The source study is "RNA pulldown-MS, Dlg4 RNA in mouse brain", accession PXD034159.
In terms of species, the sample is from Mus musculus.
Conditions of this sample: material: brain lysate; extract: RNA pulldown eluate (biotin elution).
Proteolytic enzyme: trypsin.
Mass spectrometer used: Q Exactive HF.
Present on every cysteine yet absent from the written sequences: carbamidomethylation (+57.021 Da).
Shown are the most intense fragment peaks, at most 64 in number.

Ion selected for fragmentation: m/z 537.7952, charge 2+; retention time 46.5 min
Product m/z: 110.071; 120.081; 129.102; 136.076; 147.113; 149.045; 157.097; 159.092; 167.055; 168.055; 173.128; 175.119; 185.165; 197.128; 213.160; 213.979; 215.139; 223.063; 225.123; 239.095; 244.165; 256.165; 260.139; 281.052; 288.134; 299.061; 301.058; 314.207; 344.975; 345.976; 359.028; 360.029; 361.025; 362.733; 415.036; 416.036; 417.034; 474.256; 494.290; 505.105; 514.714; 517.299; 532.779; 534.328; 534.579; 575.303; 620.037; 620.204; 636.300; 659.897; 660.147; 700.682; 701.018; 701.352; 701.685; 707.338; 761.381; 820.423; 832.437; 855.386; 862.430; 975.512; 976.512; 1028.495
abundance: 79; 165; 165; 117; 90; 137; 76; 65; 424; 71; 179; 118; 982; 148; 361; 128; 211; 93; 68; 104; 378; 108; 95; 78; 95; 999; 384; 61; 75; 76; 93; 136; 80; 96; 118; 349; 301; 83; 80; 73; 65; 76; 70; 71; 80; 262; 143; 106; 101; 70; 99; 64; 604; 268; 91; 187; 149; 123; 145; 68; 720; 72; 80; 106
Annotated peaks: 147.113 (y(1)) | 244.165 (y(2)) | 474.256 (y(4)) | 575.303 (y(5)) | 761.381 (y(6)) | 862.430 (y(7)) | 975.512 (y(8)) | 213.160 (b(2)) | 314.207 (b(3)) | 129.102 (y(1)-H2O) | 185.165 (a(2)) | 159.092 (imm(W)) | 976.512 (y(8) isotope)
Interpretation: VITWTTEPK (0.99)
Molecular formula: C50H79N11O15
Monoisotopic mass: 1073.5757 Da
Intensity explained: 31%
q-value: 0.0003
Protein: CLIP-associating protein 2 (Clasp2, Q8BRT1)
Residues: 817-825
Taxon: Mus musculus